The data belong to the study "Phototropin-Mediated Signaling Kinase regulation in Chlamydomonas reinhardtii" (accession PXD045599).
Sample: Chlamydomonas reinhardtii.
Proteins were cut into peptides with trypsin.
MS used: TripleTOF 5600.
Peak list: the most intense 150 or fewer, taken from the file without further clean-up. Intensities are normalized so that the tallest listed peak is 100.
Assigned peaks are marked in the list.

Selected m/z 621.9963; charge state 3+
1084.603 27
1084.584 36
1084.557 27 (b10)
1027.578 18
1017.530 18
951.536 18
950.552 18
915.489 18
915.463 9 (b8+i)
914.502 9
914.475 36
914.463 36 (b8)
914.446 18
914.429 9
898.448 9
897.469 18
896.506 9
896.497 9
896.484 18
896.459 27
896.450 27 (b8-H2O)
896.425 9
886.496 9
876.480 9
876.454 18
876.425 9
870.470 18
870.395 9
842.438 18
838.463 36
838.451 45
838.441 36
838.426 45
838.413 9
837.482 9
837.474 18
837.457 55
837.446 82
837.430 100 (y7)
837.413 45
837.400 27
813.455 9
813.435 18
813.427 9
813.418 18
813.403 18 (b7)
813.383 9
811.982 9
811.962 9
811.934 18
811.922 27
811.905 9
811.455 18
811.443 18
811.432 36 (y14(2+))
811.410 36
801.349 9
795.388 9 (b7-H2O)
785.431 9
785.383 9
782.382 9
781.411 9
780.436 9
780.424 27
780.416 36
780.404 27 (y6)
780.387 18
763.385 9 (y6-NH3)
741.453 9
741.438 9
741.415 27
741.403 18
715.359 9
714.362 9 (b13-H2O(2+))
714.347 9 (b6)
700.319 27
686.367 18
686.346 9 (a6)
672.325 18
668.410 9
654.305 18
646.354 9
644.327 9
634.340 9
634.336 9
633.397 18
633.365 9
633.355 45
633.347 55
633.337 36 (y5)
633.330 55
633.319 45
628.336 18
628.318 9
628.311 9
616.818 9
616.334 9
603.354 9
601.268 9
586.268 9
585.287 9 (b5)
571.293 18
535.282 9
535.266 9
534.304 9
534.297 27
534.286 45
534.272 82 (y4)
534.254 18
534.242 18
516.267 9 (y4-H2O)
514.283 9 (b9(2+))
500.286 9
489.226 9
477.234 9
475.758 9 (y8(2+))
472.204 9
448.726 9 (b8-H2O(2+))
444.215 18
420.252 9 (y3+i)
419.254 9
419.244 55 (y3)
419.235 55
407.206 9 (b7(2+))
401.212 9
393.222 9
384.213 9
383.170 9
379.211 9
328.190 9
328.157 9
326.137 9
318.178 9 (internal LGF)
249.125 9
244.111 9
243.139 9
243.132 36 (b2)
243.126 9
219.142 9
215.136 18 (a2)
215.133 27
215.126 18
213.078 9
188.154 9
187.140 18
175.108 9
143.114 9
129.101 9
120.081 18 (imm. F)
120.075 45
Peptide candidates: {"LEGEREVTLGFVDLMR": 0.99}
Elemental formula: C81H134N22O26S
Calculated mass: 1862.9560 Da
Mass error: +5.9 ppm
Matched intensity: 22%
Backbone bonds with an ion: 10 of 15
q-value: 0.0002
Protein match: Ribulose bisphosphate carboxylase large chain (rbcL, P00877)
Location: 335-350
Species: Chlamydomonas reinhardtii
Order not fixed by the main ion series: L1-E2, G3-R5, L14-R16
Probable co-eluting peptide: LLFELGGIPER, charge 2, m/z 622.35; its peaks: 401.212 y3, 628.336 y6, 870.470 y8, 1017.530 y9